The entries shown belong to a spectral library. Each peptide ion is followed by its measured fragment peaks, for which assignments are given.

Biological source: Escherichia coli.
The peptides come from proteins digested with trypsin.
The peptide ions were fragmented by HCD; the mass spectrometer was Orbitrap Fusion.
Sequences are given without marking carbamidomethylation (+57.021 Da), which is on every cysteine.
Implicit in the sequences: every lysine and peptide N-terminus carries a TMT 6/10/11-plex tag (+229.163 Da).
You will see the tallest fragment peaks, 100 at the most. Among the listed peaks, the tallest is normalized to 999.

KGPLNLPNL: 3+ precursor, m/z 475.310
```
119.066 | 10
120.080 | 47
132.102 | 26 "y1"
136.075 | 10
140.986 | 12
153.102 | 18
159.139 | 12
159.155 | 12
162.091 | 11
167.081 | 20
175.119 | 16
176.165 | 38
181.254 | 33
181.606 | 130
181.613 | 69
183.149 | 22
188.165 | 15
190.389 | 11
201.105 | 23
201.123 | 11
207.112 | 13
209.055 | 12
211.108 | 12
212.102 | 72
213.086 | 13
218.150 | 12
229.118 | 21 "y2-NH3"
230.176 | 187
235.107 | 10
243.108 | 19
246.144 | 12 "y2"
248.186 | 18
280.165 | 39
283.047 | 11
294.223 | 31 "b1++"
317.206 | 11
317.218 | 39
322.734 | 109 "b2++"
326.170 | 46 "y3-NH3"
343.197 | 46 "y3"
344.264 | 13
357.263 | 17
371.261 | 28 "b3++"
376.281 | 202
386.265 | 18
403.229 | 20
413.805 | 130
427.802 | 183 "b4++"
449.326 | 10
457.339 | 11
462.314 | 25
462.830 | 26
470.827 | 172
478.293 | 26
484.322 | 36
484.795 | 11
484.802 | 11
484.824 | 999 "b5++"
505.325 | 12
518.856 | 28
519.371 | 22
527.369 | 208
541.366 | 205 "b6++"
541.395 | 16
577.361 | 15
607.322 | 11
611.412 | 11
624.893 | 11
633.875 | 123
638.895 | 15
646.914 | 51 "b8++"
647.407 | 67
692.387 | 16
715.423 | 23
728.394 | 14
782.512 | 14
791.492 | 16
810.509 | 60
841.477 | 28
895.598 | 14
923.591 | 12
968.640 | 33 "b5"
1108.608 | 21
1135.673 | 14
```
Reliability: 99%

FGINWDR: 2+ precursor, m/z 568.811
```
110.071 | 27
112.087 | 28 "imm R-NH3"
115.086 | 15
116.070 | 26
120.081 | 37 "imm F"
136.076 | 19
158.056 | 15
158.092 | 79 "y1-NH3"
159.091 | 135 "imm W"
159.139 | 22
175.119 | 556 "y1"
176.116 | 18
176.166 | 51
181.607 | 54
188.166 | 53
201.123 | 23
212.103 | 19
216.098 | 16
226.082 | 16
230.176 | 385
248.187 | 41
255.109 | 26
257.174 | 19
273.119 | 46 "y2-NH3"
273.134 | 18
287.198 | 24
290.146 | 19 "y2"
301.129 | 22
349.250 | 49 "a1"
361.183 | 18
369.221 | 16
372.287 | 23
376.282 | 183
377.245 | 60 "b1"
393.225 | 16
400.282 | 91
402.230 | 23
404.740 | 25
434.266 | 84 "b2"
442.172 | 15
454.274 | 26
471.355 | 26
475.260 | 19
475.350 | 60
490.325 | 85
499.350 | 110
513.341 | 18
519.355 | 55 "a3"
543.341 | 19
547.350 | 90 "b3"
548.299 | 23
549.010 | 19
554.348 | 17
560.305 | 36
560.797 | 32
561.362 | 36
563.347 | 44
573.241 | 26 "y4-NH3"
574.244 | 28
574.347 | 20
590.267 | 18 "y4"
591.272 | 21
594.840 | 29
604.393 | 37
628.393 | 103
634.401 | 20
661.393 | 137 "b4"
662.396 | 178
672.382 | 21
673.386 | 28
675.404 | 23
704.355 | 18
704.465 | 17
744.430 | 30
756.450 | 46
760.373 | 49 "y6"
761.376 | 104
765.452 | 25
773.963 | 99
800.441 | 35
801.444 | 39
805.370 | 18
819.474 | 17
820.480 | 43
834.445 | 25
848.475 | 48
871.478 | 18
872.480 | 20
873.480 | 37
907.443 | 18
908.444 | 101
946.475 | 23
961.466 | 30
962.453 | 108
963.501 | 211
978.478 | 90
979.480 | 999
981.512 | 35
1001.522 | 27
1007.477 | 18
```
Reliability: 98%

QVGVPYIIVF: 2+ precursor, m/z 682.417
```
120.081 | 15 "imm F"
166.086 | 42 "y1"
181.611 | 13
185.164 | 58 "internal IV-CO"
199.180 | 16 "internal II-CO"
213.159 | 34 "internal IV"
227.175 | 12 "internal II"
230.176 | 19
233.128 | 114 "internal PY-CO"
257.666 | 16
261.123 | 129 "internal PY"
265.154 | 68 "y2"
293.202 | 18
307.200 | 68
330.240 | 13 "a1"
346.212 | 33
355.726 | 183
358.234 | 82 "b1"
374.207 | 64 "internal PYI"
429.308 | 14 "a2"
437.258 | 14
457.303 | 72 "b2"
487.291 | 11 "internal PYII"
514.324 | 237 "b3"
585.397 | 127 "a4"
612.389 | 19
613.392 | 999 "b4"
710.445 | 29 "b5"
845.512 | 106 "a6"
873.507 | 805 "b6"
958.596 | 67 "a7"
986.591 | 343 "b7"
1099.674 | 34 "b8"
```
Reliability: 99%